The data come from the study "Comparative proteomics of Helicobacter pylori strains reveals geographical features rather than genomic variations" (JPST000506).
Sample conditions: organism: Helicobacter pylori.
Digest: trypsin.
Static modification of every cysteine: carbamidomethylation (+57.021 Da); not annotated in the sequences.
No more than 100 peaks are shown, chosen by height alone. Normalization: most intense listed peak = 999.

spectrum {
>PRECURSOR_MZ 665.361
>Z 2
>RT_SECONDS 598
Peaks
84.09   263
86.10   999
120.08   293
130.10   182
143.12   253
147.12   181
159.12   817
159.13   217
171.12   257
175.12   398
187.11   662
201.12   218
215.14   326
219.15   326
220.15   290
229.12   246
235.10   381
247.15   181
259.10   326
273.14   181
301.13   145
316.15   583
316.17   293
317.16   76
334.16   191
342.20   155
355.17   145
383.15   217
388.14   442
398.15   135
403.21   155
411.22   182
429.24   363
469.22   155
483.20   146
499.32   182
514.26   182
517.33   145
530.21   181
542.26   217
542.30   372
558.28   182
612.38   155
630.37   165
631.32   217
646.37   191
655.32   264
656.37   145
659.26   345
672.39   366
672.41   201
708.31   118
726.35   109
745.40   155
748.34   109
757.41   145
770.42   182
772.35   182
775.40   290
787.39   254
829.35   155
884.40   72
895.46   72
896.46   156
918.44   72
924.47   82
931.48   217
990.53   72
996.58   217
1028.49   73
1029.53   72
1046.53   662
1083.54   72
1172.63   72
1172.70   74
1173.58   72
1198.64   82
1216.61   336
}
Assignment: IGLDGVEEELKK (high, 99%)
PTMs: none
Formula: C58H100N14O21
Matched intensity: 19%
Bonds covered: 8 of 11
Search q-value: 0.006
Species: Helicobacter pylori
Measured neutral mass: 1328.707 Da
Order taken from the database: G5-V6, E9-K11
Peak labels: y1 = 147.12; b2 = 171.12; y7-NH3++ = 429.24; y4-H2O = 499.32; y4 = 517.33; y5 = 646.37; precursor-H2O++ = 656.37; y6-H2O = 757.41; y6 = 775.40; b9-H2O = 924.47; y8 = 931.48; y9-H2O = 1028.49; y9-NH3 = 1029.53; y9 = 1046.53; y11-H2O = 1198.64; y11 = 1216.61